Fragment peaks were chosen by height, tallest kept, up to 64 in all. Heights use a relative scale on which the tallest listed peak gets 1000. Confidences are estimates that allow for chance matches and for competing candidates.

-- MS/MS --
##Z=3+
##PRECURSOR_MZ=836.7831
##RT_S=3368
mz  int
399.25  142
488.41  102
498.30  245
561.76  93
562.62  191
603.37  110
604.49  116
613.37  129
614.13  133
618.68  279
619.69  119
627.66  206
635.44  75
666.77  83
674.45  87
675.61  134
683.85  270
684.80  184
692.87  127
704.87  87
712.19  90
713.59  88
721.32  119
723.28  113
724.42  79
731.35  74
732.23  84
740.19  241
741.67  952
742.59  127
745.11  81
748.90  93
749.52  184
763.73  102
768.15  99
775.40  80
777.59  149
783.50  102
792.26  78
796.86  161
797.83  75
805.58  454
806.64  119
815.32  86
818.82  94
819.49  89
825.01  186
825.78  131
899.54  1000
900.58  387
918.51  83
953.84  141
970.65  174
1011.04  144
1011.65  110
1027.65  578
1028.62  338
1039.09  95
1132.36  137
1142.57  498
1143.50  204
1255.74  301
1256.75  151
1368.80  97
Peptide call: RIEVGKENTIIIDGAGPAADIEAR
Match confidence: confident
PTMs: none
Chemical formula: C107H182N32O37
Intensity explained: 53%
Cleavages seen: 12 of 23
Ion assignments:
  899.54 y(9)
  741.67 y(15)^2 or b(13)^2
  1027.65 y(11) or b(9)
  1142.57 y(12)
  805.58 b(15)^2
  900.58 y(9) isotope
  1255.74 y(13)
  498.30 b(4)
  627.66 b(11)^2
  1143.50 y(12) isotope
  970.65 y(10)
  1256.75 y(13) isotope
  1011.04 b(20)^2
  399.25 b(3)
  953.84 b(19)^2
  1132.36 b(22)^2
  603.37 y(5)
  488.41 y(4)
  1368.80 y(14)
  674.45 y(6)
  792.26 y(16)^2

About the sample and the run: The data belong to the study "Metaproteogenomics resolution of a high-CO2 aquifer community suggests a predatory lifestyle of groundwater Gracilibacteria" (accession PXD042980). Sample conditions: organism: groundwater microbial community; material: filtered groundwater biomass; setting: high-CO2 cold-water geyser groundwater; extract: SDS protein extract, in-gel tryptic digest. Peptides were produced with trypsin as the protease. Spectra were recorded on LTQ Orbitrap Elite using CID fragmentation. Fragment tolerance: 0.5 m/z.